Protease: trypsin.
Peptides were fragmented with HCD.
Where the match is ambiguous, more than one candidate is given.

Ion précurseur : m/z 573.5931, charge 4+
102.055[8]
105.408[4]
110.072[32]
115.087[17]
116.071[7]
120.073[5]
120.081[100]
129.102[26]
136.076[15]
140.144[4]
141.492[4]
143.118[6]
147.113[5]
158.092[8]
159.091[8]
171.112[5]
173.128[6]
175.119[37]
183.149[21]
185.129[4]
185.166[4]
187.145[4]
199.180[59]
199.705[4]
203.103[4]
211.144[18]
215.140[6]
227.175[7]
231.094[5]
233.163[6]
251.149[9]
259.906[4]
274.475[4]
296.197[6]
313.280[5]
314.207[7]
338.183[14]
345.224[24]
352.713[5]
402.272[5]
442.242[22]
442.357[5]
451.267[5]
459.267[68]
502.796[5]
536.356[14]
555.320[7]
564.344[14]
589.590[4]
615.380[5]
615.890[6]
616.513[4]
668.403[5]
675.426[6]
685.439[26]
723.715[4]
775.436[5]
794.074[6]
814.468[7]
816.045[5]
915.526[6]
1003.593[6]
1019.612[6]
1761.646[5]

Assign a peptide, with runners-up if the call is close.
LISIHIKVDPLFTELLNGIR (almost certain)

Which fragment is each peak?
102.055 [immonium E]; 110.072 [immonium H]; 120.081 [immonium F]; 143.118 [internal-GI-CO]; 158.092 [y1-NH3]; 171.112 [internal-GI]; 175.119 [y1]; 183.149 [internal-PL-CO]; 199.180 [a2]; 211.144 [internal-PL]; 227.175 [b2]; 251.149 [internal-IH]; 296.197 [b3-H2O]; 314.207 [b3]; 338.183 [internal-SIH]; 345.224 [y3]; 442.242 [y4-NH3]; 451.267 [internal-ISIH]; 459.267 [y4]; 536.356 [a5]; 555.320 [y5-NH3]; 564.344 [b5]; 615.380 [b11 2+]; 668.403 [y6-NH3]; 685.439 [y6]; 814.468 [y7]; 915.526 [y8]; 1019.612 [b9]

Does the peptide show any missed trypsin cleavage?
Yes; the enzyme missed 1, after K7.